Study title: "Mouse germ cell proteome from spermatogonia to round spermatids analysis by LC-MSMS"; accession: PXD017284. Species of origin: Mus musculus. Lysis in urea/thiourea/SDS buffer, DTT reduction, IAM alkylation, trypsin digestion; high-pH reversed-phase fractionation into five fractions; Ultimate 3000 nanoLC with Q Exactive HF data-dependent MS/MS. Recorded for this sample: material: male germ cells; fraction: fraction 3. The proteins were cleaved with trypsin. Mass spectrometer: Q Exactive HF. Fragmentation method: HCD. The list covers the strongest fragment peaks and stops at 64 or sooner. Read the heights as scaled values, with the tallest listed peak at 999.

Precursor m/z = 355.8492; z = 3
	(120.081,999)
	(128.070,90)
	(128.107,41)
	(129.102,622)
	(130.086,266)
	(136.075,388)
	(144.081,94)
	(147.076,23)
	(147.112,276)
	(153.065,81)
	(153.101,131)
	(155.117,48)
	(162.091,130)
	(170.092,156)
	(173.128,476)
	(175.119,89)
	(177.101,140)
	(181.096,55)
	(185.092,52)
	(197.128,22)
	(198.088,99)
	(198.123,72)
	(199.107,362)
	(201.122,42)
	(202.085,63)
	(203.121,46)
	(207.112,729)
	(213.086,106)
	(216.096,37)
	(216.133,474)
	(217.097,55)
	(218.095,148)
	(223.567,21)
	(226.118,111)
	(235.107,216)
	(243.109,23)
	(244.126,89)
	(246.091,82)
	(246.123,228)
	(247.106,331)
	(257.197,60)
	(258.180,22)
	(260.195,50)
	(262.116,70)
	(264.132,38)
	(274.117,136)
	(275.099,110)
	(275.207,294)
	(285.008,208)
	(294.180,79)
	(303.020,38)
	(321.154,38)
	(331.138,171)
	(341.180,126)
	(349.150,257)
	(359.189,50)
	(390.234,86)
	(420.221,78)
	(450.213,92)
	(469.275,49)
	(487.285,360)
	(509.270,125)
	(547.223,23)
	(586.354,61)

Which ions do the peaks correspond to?
120.081 = immonium F; 129.102 = y1-H2O; 130.086 = y1-NH3; 147.112 = y1; 207.112 = a2; 217.097 = b2-H2O; 235.107 = b2; 257.197 = y2-H2O; 258.180 = y2-NH3; 275.207 = y2; 321.154 = a3; 331.138 = b3-H2O; 341.180 = int PDK; 349.150 = b3; 390.234 = y3; 469.275 = y4-H2O; 487.285 = y4; 586.354 = y5

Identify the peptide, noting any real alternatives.
SFNMVPDKK
Certainty: 0.99

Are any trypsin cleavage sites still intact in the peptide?
1, after K8.

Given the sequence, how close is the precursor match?
Using the theoretical m/z of 355.8514, one obtains an error of -6.3 ppm.

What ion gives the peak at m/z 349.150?
The peak at m/z 349.150 belongs to b3, i.e. the first 3 residues (SFN), charge 1+.